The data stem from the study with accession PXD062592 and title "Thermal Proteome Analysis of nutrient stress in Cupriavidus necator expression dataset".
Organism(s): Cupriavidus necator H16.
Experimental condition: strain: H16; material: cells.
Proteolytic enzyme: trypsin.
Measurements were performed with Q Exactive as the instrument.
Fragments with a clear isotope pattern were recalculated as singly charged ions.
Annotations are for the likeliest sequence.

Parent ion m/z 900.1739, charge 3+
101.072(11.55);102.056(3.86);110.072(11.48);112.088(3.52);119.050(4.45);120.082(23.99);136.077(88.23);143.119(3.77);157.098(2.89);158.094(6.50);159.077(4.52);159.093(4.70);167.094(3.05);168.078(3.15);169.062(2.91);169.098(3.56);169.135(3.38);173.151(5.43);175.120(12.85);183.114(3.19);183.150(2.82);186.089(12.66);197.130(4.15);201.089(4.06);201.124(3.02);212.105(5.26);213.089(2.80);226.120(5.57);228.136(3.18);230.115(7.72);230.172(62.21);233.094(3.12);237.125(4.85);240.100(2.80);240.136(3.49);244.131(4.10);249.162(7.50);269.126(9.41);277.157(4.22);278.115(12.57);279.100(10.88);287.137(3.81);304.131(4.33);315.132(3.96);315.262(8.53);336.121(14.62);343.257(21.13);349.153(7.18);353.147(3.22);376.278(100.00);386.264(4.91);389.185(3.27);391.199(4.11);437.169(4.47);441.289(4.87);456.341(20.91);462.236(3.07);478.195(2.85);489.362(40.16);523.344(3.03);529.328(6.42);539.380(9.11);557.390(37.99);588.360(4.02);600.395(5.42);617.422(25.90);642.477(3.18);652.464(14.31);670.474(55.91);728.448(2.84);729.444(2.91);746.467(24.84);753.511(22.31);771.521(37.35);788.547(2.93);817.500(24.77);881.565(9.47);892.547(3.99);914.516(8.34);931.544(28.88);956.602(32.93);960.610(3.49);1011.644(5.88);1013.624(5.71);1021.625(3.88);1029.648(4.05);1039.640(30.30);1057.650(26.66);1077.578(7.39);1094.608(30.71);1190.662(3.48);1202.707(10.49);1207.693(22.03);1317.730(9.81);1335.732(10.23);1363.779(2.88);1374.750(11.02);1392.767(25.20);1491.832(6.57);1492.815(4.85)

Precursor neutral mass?
2697.500 Da, i.e. (m/z − 1.00728) × 3.

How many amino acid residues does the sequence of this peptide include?
Residue count: 20.

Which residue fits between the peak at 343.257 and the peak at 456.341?
The difference is 113.084, which corresponds to leucine or isoleucine (L/I), residue mass 113.084.

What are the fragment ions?
y1+	376.278
immonium Y	136.077
cleaved tag	230.172
b4+	670.474
y2+	489.362
b3+	557.390
b5+	771.521
b7+	956.602
y7+	1094.608
b8-H2O+	1039.640
y6+	931.544
b8+	1057.650
y3+	617.422
b11+	1392.767
y4+	746.467
y5+	817.500
b5-H2O+	753.511
y8+	1207.693
b1+	343.257
b2+	456.341
internal YDG	336.121
b4-H2O+	652.464
internal QG	186.089
internal YN	278.115
immonium Q	101.072
b11-H2O+	1374.750
internal YD	279.100
b9-H2O+	1202.707
b10+	1335.732
b10-H2O+	1317.730
b6-H2O+	881.565
internal TQG-H2O	269.126
b3-H2O+	539.380
a1+	315.262
y6-NH3+	914.516
internal TQ	230.115
internal LY-CO	249.162
y7-NH3+	1077.578
internal YNA	349.153
b12+	1491.832
internal QG-CO	158.094
y3-NH3+	600.395
internal TQ-H2O	212.105
internal GT	159.077
internal GTYD	437.169
internal LY	277.157
internal LYN	391.199
internal AE	201.089
a8+	1029.648
internal NAE	315.132
immonium E	102.056
internal TQG	287.137
y8-NH3+	1190.662
a4+	642.477
internal LYNA	462.236
y4-NH3+	729.444
internal GV	157.098
y10+	1363.779
internal YNAE	478.195
y4-H2O+	728.448

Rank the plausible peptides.
(+229.16)-ILTITQGTYDGVLYNAEQIK(+229.16) 0.99

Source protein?
Arginine/lysine/ornithine decarboxylase (ldcC, Q0K7L5), residues 327 to 346.

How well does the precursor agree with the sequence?
The m/z should be 900.1738 in theory, so the error is +0.1 ppm.

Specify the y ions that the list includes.
y1, y2, y3, y4, y5, y6, y7, y8 and y10.